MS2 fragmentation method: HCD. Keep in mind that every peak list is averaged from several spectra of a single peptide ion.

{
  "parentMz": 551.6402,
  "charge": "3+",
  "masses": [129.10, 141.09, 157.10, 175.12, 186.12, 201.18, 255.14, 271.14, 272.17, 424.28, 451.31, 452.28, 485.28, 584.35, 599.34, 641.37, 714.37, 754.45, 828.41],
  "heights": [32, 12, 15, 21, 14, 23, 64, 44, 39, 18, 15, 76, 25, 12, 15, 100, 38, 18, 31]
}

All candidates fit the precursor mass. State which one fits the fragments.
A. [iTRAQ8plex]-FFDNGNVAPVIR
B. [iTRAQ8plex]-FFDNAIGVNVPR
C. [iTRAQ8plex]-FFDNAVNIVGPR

Candidate B, [iTRAQ8plex]-FFDNAIGVNVPR.

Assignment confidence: 99%
Explained peaks:
y1 175.12
y2 272.17
y3^2+ 186.12
y4 485.28
y5 584.35
y6 641.37
y7 754.45
b1 452.28
b2 599.34
b3 714.37
b4 828.41
y2-NH3 255.14
a1 424.28
int(GV-CO) 129.10
int(GV) 157.10
int(GVN) 271.14